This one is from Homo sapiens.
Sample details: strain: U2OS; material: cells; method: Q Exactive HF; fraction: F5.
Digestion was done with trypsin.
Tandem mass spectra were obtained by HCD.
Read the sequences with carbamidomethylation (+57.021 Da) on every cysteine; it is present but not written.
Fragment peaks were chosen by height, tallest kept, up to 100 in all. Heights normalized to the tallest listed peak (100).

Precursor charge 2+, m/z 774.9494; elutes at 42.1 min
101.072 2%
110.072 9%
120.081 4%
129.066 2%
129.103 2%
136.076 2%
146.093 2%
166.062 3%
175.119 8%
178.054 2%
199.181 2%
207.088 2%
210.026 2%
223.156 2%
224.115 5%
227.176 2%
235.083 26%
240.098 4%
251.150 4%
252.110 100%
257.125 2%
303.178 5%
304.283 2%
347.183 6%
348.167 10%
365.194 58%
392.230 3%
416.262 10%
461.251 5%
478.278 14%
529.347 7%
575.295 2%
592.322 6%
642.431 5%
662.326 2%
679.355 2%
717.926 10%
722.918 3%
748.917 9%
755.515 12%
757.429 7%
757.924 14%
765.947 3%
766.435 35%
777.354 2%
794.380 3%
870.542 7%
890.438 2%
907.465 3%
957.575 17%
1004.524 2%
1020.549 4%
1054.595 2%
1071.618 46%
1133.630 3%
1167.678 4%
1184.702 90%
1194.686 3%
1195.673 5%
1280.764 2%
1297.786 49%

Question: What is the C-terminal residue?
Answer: Arginine (R).

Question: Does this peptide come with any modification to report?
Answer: Modifications to report: none.

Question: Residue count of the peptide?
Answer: 13 residues in total.

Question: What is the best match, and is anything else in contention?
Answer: NHILNSDLLLLQR
Match confidence: 99%

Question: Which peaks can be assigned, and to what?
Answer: 175.12 is y_1, 303.18 is y_2, 416.26 is y_3, 529.35 is y_4, 642.43 is y_5, 755.52 is y_6, 870.54 is y_7, 957.58 is y_8, 1071.62 is y_9, 1184.70 is y_10, 1297.79 is y_11, 717.93 is y_12++, 252.11 is b_2, 365.19 is b_3, 478.28 is b_4, 592.32 is b_5, 679.36 is b_6, 794.38 is b_7, 907.47 is b_8, 1020.55 is b_9, 1133.63 is b_10, 1054.60 is y_9-NH3, 1167.68 is y_10-NH3, 1280.76 is y_11-NH3, 235.08 is b_2-NH3, 347.18 is b_3-H2O, 348.17 is b_3-NH3, 461.25 is b_4-NH3, 575.30 is b_5-NH3, 662.33 is b_6-NH3, 777.35 is b_7-NH3, 890.44 is b_8-NH3, 224.12 is a_2, 765.95 is p-H2O++, 766.44 is p-NH3++, 199.18 is internal IL-CO, 223.16 is internal HI-CO, 227.18 is internal IL, 251.15 is internal HI, 101.07 is immonium Q, 110.07 is immonium H

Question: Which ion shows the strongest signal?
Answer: The peak at m/z 252.110 is the ion b_2, which here means the first 2 residues (NH), charge 1+.

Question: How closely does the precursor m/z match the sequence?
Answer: Error in ppm: +3.8 (calculated m/z 774.9465).

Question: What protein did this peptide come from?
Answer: Zinc finger protein 623 (ZNF623, O75123), residues 103 to 115.

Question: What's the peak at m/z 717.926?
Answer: The ion y_12++ gives the peak at m/z 717.926; it corresponds to the last 12 residues (HILNSDLLLLQR), charge 2+.